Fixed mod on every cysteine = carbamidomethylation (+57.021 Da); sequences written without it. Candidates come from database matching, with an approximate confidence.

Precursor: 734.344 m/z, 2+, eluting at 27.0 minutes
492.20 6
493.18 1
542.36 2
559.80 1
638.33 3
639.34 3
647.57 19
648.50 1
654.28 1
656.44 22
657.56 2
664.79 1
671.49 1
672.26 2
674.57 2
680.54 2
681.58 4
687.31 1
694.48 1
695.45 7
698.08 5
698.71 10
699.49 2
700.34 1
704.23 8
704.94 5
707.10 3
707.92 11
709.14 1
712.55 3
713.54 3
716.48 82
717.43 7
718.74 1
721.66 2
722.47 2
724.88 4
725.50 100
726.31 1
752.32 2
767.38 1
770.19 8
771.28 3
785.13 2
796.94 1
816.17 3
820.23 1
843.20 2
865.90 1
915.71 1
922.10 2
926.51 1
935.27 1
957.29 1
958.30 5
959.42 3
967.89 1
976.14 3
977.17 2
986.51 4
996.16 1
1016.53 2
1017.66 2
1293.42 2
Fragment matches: y4 (542.36); b4 (492.20); b6 (770.19); b10 (1293.42); b10++ (647.57); y7-H2O (958.30); b6-H2O (752.32); prec-H2O++ (725.50); b4 isotope (493.18); b6 isotope (771.28)
Rank 1: YRGDYDRFYGR
Confidence: fairly confident
Calculated monoisotopic mass: 1466.6691 Da
Intensity explained: 38%
Bonds covered: 4 of 10
From protein: Heterogeneous nuclear ribonucleoprotein U-like protein 2 (HNRNPUL2, Q1KMD3)
Residues: 694-704
Species: Homo sapiens
Observed mass: 1466.673 Da
Order not fixed by the main ion series: Y1-D4, Y5-D6, F8-G10

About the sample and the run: Organism of origin: Homo sapiens. Sample conditions: material: cultured cells; health: colorectal cancer; mixed cell lines: SW480 (non-metastatic) and SW620 (metastatic). The sample was digested using trypsin. The peptides were measured on LTQ Orbitrap Velos. Fragment masses are of low resolution, good to about 0.5 m/z.